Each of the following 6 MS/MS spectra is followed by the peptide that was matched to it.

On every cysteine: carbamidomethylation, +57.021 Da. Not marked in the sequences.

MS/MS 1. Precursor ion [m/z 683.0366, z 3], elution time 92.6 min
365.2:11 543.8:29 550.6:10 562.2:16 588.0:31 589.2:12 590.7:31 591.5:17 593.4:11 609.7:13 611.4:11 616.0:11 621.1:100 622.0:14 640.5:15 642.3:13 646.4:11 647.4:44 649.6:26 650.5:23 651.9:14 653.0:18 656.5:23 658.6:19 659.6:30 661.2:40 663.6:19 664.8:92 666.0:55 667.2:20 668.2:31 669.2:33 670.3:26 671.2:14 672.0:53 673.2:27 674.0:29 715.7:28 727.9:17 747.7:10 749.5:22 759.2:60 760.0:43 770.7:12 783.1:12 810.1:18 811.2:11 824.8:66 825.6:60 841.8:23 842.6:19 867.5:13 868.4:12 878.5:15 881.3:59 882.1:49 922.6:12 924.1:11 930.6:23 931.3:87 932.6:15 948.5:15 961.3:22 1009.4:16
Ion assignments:
365.2 y(3)+ +PDK(+6)
593.4 y(5)+ +PM
749.5 y(7)+ +GV
590.7 y(11)++
647.4 y(12)++ +L
759.2 y(14)++ +SH
824.8 y(15)++ +M
881.3 y(16)++ +L
931.3 y(17)++ +V
621.1 y(17)+++
867.5 b(8)+
543.8 b(10)++ +GR(+6)
727.9 b(14)++
Top hit: SVVLMSHLGR(+6)PDGVPMPDK(+6), very strong, 99%
Mods: a heavy SILAC label on R10 and a heavy SILAC label on K19 | Protein match: Phosphoglycerate kinase 1 (Pgk1, P09411) | Residues whose order the peaks leave open: S1-V2, S6-H7, G9-R10, P11-D12, G13-V14, P15-M16, P17-K19

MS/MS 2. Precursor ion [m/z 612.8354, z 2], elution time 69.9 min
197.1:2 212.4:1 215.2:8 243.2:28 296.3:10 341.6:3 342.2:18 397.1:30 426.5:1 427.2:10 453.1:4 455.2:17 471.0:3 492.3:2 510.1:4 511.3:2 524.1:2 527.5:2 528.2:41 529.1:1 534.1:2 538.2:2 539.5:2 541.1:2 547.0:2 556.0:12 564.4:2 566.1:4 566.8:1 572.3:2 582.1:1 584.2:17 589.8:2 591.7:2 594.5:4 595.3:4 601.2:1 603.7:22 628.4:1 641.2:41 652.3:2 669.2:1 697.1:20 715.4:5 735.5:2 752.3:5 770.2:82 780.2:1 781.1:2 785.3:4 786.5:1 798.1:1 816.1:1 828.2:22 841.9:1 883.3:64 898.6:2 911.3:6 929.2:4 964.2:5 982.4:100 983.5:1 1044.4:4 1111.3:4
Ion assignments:
296.3 y(2)+ +DR(+6)
397.1 y(3)+ +T
528.2 y(4)+ +M
641.2 y(5)+ +I
770.2 y(6)+ +E
883.3 y(7)+ +I
982.4 y(8)+ +V
1111.3 y(9)+ +E
243.2 b(2)+ +IE
342.2 b(3)+ +V
455.2 b(4)+ +I
584.2 b(5)+ +E
697.1 b(6)+ +I
828.2 b(7)+ +M
929.2 b(8)+ +T
1044.4 b(9)+ +D
510.1 y(4)-H2O+
752.3 y(6)-H2O+
566.1 b(5)-H2O+
911.3 b(8)-H2O+
427.2 a(4)+
603.7 p-H2O++
529.1 y(4)+ isotope
983.5 y(8)+ isotope
Top hit: IEVIEIMTDR(+6), very strong, 99%
Mods: a heavy SILAC label on R10 | Residues whose order the peaks leave open: none

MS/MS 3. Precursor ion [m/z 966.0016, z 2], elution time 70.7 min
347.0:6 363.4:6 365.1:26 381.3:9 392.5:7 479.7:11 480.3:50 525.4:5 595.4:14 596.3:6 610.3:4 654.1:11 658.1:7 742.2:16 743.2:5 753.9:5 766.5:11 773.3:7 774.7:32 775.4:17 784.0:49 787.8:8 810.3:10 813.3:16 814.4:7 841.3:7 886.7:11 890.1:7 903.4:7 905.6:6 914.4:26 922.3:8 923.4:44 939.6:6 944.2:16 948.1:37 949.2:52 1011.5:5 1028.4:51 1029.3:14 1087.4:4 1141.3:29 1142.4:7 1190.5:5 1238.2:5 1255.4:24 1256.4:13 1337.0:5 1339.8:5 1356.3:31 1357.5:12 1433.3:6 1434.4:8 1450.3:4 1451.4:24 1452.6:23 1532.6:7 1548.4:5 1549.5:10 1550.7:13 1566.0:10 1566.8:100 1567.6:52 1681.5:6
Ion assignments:
381.3 y(3)+ +AER(+6)
480.3 y(4)+ +V
742.2 y(6)+ +FD
813.3 y(7)+ +A
914.4 y(8)+ +T
1028.4 y(9)+ +N
1141.3 y(10)+ +L
1255.4 y(11)+ +N
1356.3 y(12)+ +T
1566.8 y(14)+ +PL
784.0 y(14)++
841.3 y(15)++ +D
365.1 b(3)+ +K(+6)DD
903.4 b(8)+
1451.4 b(13)+
1550.7 b(14)+ +V
1011.5 y(9)-NH3+
347.0 b(3)-H2O+
658.1 b(6)-H2O+
773.3 b(7)-NH3+
1434.4 b(13)-NH3+
1532.6 b(14)-H2O+
595.4 y(5)+ or b(11)++
743.2 y(6)+ isotope
814.4 y(7)+ isotope
1029.3 y(9)+ isotope
1142.4 y(10)+ isotope
1256.4 y(11)+ isotope
1357.5 y(12)+ isotope
1452.6 b(13)+ isotope
1567.6 y(14)+ isotope
Top hit: K(+6)DDPLTNLNTAFDVAER(+6), very strong, 99%
Mods: a heavy SILAC label on K1 and a heavy SILAC label on R17 | Protein match: Alpha-actinin-1 (Actn1, Q7TPR4) | Residues whose order the peaks leave open: K1-D2, P4-L5, F12-D13, A15-R17

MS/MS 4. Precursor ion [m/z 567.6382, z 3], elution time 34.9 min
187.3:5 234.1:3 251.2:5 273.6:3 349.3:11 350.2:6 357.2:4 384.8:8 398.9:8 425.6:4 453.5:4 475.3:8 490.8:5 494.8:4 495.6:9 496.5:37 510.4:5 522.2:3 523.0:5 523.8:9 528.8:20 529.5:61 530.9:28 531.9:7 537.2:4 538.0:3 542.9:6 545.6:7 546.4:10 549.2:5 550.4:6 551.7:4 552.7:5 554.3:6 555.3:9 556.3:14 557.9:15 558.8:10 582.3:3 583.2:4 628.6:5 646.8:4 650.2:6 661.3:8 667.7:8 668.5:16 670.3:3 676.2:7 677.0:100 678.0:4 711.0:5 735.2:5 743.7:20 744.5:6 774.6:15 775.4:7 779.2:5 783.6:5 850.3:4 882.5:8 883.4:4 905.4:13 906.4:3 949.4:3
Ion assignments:
546.4 y(4)+
661.3 y(5)+ +D
774.6 y(6)+ +I
905.4 y(7)+ +M
453.5 y(7)++
628.6 y(10)++ +HNV
677.0 y(11)++ +P
743.7 y(12)++ +K(+6)
496.5 y(12)+++
529.5 y(13)+++ +V
349.3 b(3)+ +DVK(+6)
583.2 b(5)+ +PH
398.9 b(7)++ +NV
711.0 b(12)++
906.4 y(7)+ isotope
Top hit: DVK(+6)PHNVMIDHQQK(+6), very strong, 99%
Mods: a heavy SILAC label on K3 and a heavy SILAC label on K14 | Protein match: Casein kinase II subunit alpha' (Csnk2a2, O54833) | Residues whose order the peaks leave open: N6-V7, H11-Q12, Q13-K14

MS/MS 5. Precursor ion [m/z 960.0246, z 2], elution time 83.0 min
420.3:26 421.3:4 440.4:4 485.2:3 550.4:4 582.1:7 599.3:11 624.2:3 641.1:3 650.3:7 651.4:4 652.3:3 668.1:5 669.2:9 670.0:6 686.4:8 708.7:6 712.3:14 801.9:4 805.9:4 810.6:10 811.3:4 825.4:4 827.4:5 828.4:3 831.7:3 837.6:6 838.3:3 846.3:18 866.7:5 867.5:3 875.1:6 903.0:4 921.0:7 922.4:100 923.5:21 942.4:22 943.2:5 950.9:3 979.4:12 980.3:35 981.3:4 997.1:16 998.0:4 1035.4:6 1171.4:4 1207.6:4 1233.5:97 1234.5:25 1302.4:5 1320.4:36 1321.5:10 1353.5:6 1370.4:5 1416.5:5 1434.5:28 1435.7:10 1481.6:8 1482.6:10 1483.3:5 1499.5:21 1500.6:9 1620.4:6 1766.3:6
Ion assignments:
420.3 y(4)+
712.3 y(6)+ +YE
825.4 y(7)+ +I
922.4 y(8)+ +P
1035.4 y(9)+ +L
1233.5 y(11)+ +PT
1320.4 y(12)+ +S
1434.5 y(13)+ +N
810.6 y(14)++ +W
846.3 y(15)++ +A
485.2 b(4)+
599.3 b(5)+ +N
997.1 b(9)+
1207.6 b(11)+ +PI
1370.4 b(12)+ +Y
1499.5 b(13)+ +E
1416.5 y(13)-H2O+
582.1 b(5)-NH3+
668.1 b(6)-H2O+
669.2 b(6)-NH3+
979.4 b(9)-H2O+
980.3 b(9)-NH3+
1353.5 b(12)-NH3+
1481.6 b(13)-H2O+
1482.6 b(13)-NH3+
950.9 p-H2O++
421.3 y(4)+ isotope
923.5 y(8)+ isotope
981.3 b(9)-NH3+ isotope
998.0 b(9)+ isotope
1234.5 y(11)+ isotope
1321.5 y(12)+ isotope
1500.6 b(13)+ isotope
Top hit: INAWNSPTLPIYEPGLK(+6), very strong, 99%
Mods: a heavy SILAC label on K17 | Protein match: UDP-glucose 6-dehydrogenase (Ugdh, O70475) | Residues whose order the peaks leave open: I1-N2, P7-T8, P14-K17

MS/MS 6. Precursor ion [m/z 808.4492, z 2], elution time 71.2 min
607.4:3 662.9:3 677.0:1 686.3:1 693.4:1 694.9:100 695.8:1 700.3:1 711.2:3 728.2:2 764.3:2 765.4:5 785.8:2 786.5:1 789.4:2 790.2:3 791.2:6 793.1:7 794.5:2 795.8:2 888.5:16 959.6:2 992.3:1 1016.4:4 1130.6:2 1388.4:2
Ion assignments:
607.4 y(5)+
888.5 y(8)+ +PAI
1130.6 y(11)+ +NGA
728.2 b(8)+
711.2 b(8)-NH3+
992.3 b(11)-NH3+
Top hit: GNENANGAPAITLLVR(+6), strong, 90%
Mods: a heavy SILAC label on R16 | Residues whose order the peaks leave open: G1-A5, N6-A8, P9-I11, T12-R16

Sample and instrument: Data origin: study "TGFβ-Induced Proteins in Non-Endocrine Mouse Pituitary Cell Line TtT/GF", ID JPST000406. The material is from Mus musculus. The enzyme used for digestion was trypsin. Recorded on LTQ Orbitrap. The fragment scans are low resolution (about ±0.5 m/z).